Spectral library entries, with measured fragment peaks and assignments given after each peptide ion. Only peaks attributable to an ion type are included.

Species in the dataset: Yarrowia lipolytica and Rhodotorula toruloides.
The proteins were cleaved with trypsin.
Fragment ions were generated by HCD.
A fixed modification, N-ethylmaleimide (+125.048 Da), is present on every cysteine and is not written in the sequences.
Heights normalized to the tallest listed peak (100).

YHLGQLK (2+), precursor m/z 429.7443
(110.070, 30) Imm-H
(129.101, 25) y1-H2O
(130.085, 16) y1-NH3
(136.075, 34) Imm-Y
(147.111, 23) y1
(251.149, 12) HL internal
(260.196, 17) y2
(273.133, 24) a2
(299.170, 16) LGQ internal
(301.128, 85) b2
(348.212, 100) y6^2+
(414.212, 16) b3
(421.229, 6) parent-NH3^2+
(436.230, 10) HLGQ internal
(445.276, 29) y4
(558.360, 81) y5
(695.420, 14) y6
Chance of being right: 98%

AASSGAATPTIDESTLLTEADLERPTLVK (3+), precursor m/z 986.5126
(299.135, 3) b4-H2O
(374.163, 4) b5
(427.193, 6) b6-H2O
(498.230, 3) b7-H2O
(516.243, 4) b7
(599.277, 5) b8-H2O
(955.579, 4) y8
(958.018, 6) y17^2+
(980.509, 7) parent-H2O^3+
(1015.536, 8) y18^2+
(1070.616, 6) y9
(1072.079, 4) y19^2+
(1141.649, 4) y10
(1162.116, 6) y21-H2O^2+
(1171.129, 100) y21^2+
(1212.661, 5) y22-H2O^2+
(1221.649, 37) y22^2+
(1248.156, 5) y23-H2O^2+
(1257.175, 25) y23^2+
(1270.705, 4) y11
(1292.682, 6) y24^2+
(1321.201, 12) y25^2+
(1371.743, 10) y12
(1484.843, 5) y13
Chance of being right: 99%

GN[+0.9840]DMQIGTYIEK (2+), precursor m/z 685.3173
(129.101, 10) y1-H2O
(130.085, 7) y1-NH3
(136.075, 14) Imm-Y
(147.112, 13) y1
(173.054, 6) b2
(258.143, 14) y2-H2O
(260.105, 7) MQ internal
(276.154, 16) y2
(288.081, 23) b3
(389.239, 10) y3
(419.120, 13) b4
(467.256, 5) y8-H2O^2+
(530.154, 10) b5-NH3
(547.181, 12) b5
(552.299, 7) y4
(660.261, 12) b6
(710.370, 100) y6
(823.454, 81) y7
(934.483, 29) y8-NH3
(951.510, 28) y8
(1082.551, 24) y9
Chance of being right: 95%